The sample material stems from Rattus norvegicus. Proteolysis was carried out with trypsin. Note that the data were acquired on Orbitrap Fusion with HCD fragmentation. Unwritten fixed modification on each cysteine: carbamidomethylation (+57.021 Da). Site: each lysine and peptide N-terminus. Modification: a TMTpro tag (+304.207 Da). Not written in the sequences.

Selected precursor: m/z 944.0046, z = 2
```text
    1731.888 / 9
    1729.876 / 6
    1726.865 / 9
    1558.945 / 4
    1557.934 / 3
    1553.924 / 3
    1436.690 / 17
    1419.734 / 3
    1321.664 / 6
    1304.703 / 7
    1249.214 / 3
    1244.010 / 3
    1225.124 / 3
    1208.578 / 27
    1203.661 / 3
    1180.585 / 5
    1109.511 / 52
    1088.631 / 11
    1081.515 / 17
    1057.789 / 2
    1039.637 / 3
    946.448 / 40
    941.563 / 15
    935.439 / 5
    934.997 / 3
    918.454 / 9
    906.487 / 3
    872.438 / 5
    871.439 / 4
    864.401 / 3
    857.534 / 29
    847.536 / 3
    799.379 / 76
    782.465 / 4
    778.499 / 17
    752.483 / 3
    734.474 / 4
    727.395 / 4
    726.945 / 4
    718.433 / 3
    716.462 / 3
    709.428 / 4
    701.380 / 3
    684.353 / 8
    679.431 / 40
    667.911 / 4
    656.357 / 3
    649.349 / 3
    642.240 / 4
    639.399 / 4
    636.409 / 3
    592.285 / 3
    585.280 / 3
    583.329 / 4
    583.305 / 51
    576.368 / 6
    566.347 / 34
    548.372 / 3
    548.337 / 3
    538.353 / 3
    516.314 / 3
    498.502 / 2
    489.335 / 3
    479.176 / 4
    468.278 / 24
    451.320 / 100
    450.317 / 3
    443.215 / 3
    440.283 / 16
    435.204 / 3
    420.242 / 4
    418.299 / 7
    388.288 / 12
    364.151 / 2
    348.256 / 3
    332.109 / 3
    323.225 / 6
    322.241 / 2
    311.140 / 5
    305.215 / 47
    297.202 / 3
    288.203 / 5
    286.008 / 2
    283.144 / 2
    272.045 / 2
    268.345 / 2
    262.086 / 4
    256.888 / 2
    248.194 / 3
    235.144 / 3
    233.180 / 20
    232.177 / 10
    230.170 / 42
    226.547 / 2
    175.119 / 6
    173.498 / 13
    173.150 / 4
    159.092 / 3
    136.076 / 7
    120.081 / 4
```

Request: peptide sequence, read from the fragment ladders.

For precursor m/z 944.0046 and charge 2+: neutral mass 1885.995 Da.

Series: y; read from: C-terminus; start: water plus a proton (19.018):
y1 451.320: +432.302 = K(+304.21)
y2 566.347: +115.027 = D
y3 679.431: +113.084 = L/I
y4 778.499: +99.068 = V
y5 941.563: +163.064 = Y
y6 1088.631: +147.068 = F
y7 1203.661: +115.030 = D
y8 1304.703: +101.042 = T
y9 1419.734: +115.031 = D
Gap from the last y ion to MH+: 467.27 = Y with the terminal +304.21

Starting from a proton (1.007), the b series reads from the N-terminus:
b1 468.278: +467.271 = Y with the terminal +304.21
b2 583.305: +115.027 = D
b3 684.353: +101.048 = T
b4 799.379: +115.026 = D
b5 946.448: +147.069 = F
b6 1109.511: +163.063 = Y
b7 1208.578: +99.067 = V
b8 1321.664: +113.086 = L/I
b9 1436.690: +115.026 = D
Subtracting water and the last b ion from MH+: 432.30 = K(+304.21)

Answer: the peptide is YDTDFYVLDK, with calculated mass 1885.996 Da. The steps do not tell L from I, so the letters chosen there are not shown by the ladders.

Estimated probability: 99%
Peaks accounted for: 120.081 (immonium F), 136.076 (immonium Y), 283.144 (internal-FY-CO), 305.215 (tag ion), 311.140 (internal-FY), 332.109 (internal-DTD), 364.151 (internal-TDF), 440.283 (a1), 451.320 (y1), 468.278 (b1), 479.176 (internal-DTDF), 548.337 (y2-H2O), 566.347 (y2), 583.305 (b2), 656.357 (a3), 679.431 (y3), 684.353 (b3), 778.499 (y4), 799.379 (b4), 918.454 (a5), 934.997 (precursor-H2O++), 941.563 (y5), 946.448 (b5), 1081.515 (a6), 1088.631 (y6), 1109.511 (b6), 1180.585 (a7), 1203.661 (y7), 1208.578 (b7), 1304.703 (y8), 1321.664 (b8), 1419.734 (y9), 1436.690 (b9)